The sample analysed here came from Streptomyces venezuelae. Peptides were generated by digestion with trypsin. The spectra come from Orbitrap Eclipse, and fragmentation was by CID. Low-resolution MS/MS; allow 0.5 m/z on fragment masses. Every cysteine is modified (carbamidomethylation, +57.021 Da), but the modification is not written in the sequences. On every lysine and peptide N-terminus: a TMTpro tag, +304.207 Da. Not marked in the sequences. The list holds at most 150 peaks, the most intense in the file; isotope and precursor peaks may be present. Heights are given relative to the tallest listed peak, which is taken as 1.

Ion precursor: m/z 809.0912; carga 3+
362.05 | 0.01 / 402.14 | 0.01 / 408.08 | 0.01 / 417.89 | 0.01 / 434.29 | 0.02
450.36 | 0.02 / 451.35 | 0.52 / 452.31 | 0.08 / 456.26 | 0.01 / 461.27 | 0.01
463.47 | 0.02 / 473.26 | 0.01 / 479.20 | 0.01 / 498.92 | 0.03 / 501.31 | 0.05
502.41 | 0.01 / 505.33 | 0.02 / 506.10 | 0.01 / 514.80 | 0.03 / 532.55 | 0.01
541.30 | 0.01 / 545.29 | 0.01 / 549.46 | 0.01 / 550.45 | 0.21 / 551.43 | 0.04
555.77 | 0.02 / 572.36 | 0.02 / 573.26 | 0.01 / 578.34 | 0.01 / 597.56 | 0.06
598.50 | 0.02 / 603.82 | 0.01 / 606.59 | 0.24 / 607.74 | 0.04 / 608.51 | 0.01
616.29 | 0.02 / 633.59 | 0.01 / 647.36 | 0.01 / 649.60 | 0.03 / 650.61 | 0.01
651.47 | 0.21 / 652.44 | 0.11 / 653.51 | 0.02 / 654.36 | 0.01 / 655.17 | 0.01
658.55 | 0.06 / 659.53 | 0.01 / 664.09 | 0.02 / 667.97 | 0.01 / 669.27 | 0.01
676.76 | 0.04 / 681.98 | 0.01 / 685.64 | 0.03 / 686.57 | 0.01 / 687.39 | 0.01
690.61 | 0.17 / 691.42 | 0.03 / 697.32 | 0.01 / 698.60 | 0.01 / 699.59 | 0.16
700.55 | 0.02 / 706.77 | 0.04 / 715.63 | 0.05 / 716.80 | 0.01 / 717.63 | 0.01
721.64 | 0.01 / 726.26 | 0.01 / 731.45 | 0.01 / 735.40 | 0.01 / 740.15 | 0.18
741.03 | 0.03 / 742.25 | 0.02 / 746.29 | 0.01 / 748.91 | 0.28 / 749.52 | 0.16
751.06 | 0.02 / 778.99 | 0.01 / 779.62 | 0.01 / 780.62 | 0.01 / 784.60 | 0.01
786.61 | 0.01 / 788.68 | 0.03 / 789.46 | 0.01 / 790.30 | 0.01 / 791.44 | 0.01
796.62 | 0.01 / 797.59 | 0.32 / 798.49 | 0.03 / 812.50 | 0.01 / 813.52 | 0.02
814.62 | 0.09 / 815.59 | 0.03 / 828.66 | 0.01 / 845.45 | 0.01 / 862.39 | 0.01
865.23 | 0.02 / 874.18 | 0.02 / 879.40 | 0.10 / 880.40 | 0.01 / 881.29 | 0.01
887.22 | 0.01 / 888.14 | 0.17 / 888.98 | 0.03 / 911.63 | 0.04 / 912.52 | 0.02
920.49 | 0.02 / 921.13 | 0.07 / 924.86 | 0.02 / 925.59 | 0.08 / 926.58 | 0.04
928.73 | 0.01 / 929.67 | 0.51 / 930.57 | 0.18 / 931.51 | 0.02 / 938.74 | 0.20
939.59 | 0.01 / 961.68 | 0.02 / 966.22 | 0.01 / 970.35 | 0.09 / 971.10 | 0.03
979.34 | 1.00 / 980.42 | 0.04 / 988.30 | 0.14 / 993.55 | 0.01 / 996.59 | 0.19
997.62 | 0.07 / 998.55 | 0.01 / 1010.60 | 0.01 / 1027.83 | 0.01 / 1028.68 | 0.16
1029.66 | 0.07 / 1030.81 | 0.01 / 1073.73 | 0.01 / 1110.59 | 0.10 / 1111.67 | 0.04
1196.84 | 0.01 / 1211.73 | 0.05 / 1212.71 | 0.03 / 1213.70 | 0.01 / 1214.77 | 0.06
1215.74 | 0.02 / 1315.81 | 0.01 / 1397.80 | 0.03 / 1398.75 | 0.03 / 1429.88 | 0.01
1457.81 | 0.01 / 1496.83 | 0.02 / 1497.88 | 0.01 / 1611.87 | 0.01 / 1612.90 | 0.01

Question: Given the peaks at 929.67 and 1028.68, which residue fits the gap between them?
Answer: Peak-to-peak difference 99.01; matches valine (V), residue mass 99.07.

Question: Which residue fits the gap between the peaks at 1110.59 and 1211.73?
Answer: The distance between the peaks is 101.14, which fits the residue mass of threonine (T), 101.05.

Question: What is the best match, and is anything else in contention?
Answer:
* EAFCLANTDAVDYTVK [99%]

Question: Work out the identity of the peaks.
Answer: 979.34 is b15-18(2+), 451.35 is y1, 929.67 is y5, 797.59 is b12-18(2+) or y4-17, 748.91 is b11(2+), 606.59 is b8(2+), 651.47 is y3, 550.45 is y2, 938.74 is b14(2+), 996.59 is b6 or y15(2+), 930.57 is y5 isotope, 740.15 is b11-18(2+), 888.14 is b13(2+), 690.61 is b10-18(2+), 699.59 is b10(2+), 1028.68 is y6, 988.30 is b15(2+) or y15-17(2+), 1110.59 is b7, 814.62 is y4, 925.59 is b5, 452.31 is y1 isotope, 1029.66 is y6 isotope, 658.55 is y9(2+), 597.56 is b8-18(2+), 1214.77 is y8, 715.63 is y10(2+), 1211.73 is b8, 551.43 is y2 isotope, 1111.67 is b7 isotope, 911.63 is y5-18, 926.58 is b5 isotope, 1397.80 is b10, 1398.75 is b10 isotope, 1212.71 is b8 isotope, 815.59 is y4 isotope, 1215.74 is y8 isotope, 434.29 is b1, 912.52 is y5-18 isotope

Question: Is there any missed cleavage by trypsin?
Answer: Missed cleavages: none.

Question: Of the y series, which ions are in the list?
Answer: y1, y2, y3, y4, y5, y6, y8, y9 and y10.